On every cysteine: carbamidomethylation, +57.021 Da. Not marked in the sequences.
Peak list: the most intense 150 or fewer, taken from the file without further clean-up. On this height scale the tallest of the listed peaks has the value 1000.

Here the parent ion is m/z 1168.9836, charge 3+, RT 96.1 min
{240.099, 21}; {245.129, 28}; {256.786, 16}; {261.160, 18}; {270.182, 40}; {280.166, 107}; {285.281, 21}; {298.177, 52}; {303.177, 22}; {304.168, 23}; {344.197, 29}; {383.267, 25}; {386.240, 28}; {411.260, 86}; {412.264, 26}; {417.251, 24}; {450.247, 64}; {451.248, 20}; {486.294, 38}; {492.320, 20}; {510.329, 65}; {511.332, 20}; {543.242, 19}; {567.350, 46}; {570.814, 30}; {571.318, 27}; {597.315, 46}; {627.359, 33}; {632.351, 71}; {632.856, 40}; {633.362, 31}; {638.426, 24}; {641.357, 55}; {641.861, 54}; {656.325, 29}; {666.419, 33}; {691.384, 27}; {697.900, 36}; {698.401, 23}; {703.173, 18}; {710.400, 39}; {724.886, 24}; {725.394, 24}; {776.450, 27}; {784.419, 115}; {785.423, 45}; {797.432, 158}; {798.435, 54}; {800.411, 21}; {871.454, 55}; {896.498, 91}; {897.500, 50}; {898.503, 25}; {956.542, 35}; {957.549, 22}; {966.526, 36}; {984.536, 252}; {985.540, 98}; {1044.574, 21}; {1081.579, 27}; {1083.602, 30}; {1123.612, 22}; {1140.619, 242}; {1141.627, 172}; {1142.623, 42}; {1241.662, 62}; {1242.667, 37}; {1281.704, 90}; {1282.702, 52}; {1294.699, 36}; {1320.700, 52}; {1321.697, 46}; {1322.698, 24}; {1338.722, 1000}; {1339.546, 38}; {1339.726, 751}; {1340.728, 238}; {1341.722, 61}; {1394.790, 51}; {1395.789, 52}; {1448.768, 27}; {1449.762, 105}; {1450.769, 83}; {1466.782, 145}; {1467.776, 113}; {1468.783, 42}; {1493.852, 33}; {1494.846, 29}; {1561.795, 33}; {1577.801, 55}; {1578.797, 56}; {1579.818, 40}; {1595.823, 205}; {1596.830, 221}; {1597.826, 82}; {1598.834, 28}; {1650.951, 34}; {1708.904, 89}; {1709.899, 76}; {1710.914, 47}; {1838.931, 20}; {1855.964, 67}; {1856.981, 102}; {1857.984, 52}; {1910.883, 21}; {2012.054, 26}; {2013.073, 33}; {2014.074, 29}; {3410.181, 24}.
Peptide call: SLKGIGDEALPTVLVGVFIEQPTPFVSLFFQR [99%]
Chemical formula: C166H258N38O45
Calculated monoisotopic mass: 3503.9068 Da
Share of listed intensity explained: 90%
Bonds covered: 21 of 31
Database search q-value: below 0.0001
Peak assignments:
| m/z | ion |
|---|---|
| 1338.722 | y11 |
| 1339.726 | y11 iso1 |
| 984.536 | b10 |
| 1140.619 | y9 |
| 1340.728 | y11 iso2 |
| 1596.830 | y13 iso1 |
| 1595.823 | y13 |
| 1141.627 | y9 iso1 |
| 797.432 | y6 |
| 1466.782 | y12 |
| 1467.776 | y12 iso1 |
| 280.166 | int(PTV-H2O) |
| 1449.762 | y12-NH3 |
| 1856.981 | y15 iso1 |
| 985.540 | b10 iso1 |
| 896.498 | y7 |
| 1281.704 | b13 |
| 1708.904 | y14 |
| 411.260 | int(LPTV) |
| 1450.769 | y12-NH3 iso1 |
| 1597.826 | y13 iso2 |
| 1709.899 | y14 iso1 |
| 632.351 | b13-H2O(2+) |
| 1855.964 | y15 |
| 510.329 | int(PTVLV) |
| 450.247 | y3 |
| 1241.662 | y10 |
| 1341.722 | y11 iso3 |
| 1578.797 | y13-H2O iso1 |
| 1577.801 | y13-H2O |
| 641.357 | b13(2+) |
| 871.454 | b9 |
| 641.861 | b13(2+) iso1 |
| 798.435 | y6 iso1 |
| 1320.700 | y11-H2O |
| 298.177 | int(PTV) |
| 1395.789 | b14 iso1 |
| 1857.984 | y15 iso2 |
| 1282.702 | b13 iso1 |
| 1394.790 | b14 |
| 897.500 | y7 iso1 |
| 1710.914 | y14 iso2 |
| 597.315 | y4 |
| 567.350 | int(PTVLVG) |
| 1321.697 | y11-H2O iso1 |
| 1468.783 | y12 iso2 |
| 1142.623 | y9 iso2 |
| 632.856 | b13-H2O(2+) iso1 |
| 270.182 | int(LVG) |
| 710.400 | y5 |
| 1242.667 | y10 iso1 |
| 697.900 | b14(2+) |
| 966.526 | b10-H2O |
| 956.542 | a10 |
| 2013.073 | y17 iso1 |
| 1493.852 | b15 |
| 633.362 | b13-H2O(2+) iso2 |
| 570.814 | y9(2+) |
| 1494.846 | b15 iso1 |
| 344.197 | int(PFV) |
| 2014.074 | y17 iso2 |
| 1598.834 | y13 iso3 |
| 245.129 | int(PF) |
| 386.240 | b4 |
| 691.384 | int(PFVSLF) |
| 571.318 | y9(2+) iso1 |
| 1081.579 | b11 |
| 1448.768 | y12-H2O |
| 412.264 | int(LPTV) iso1 |
| 2012.054 | y17 |
| 898.503 | y7 iso2 |
| 725.394 | y12-H2O(2+) iso1 |
| 724.886 | y12-H2O(2+) |
| 1322.698 | y11-H2O iso2 |
| 417.251 | int(GVFI) |
| 698.401 | b14(2+) iso1 |
| 304.168 | int(GVF) |
| 957.549 | a10 iso1 |
| 303.177 | y2 |
| 800.411 | b8 |
| 511.332 | int(PTVLV) iso1 |
| 451.248 | y3 iso1 |
| 1838.931 | y15-NH3 |
| 261.160 | int(FI) |

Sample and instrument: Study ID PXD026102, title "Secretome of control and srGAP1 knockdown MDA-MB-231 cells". The biological material was derived from Homo sapiens. Experimental condition: strain: MDA-MB-231; material: conditioned medium (secretome); health: breast cancer; time: 48 h conditioning. Digestion was done with trypsin. Spectrometer: Q Exactive HF.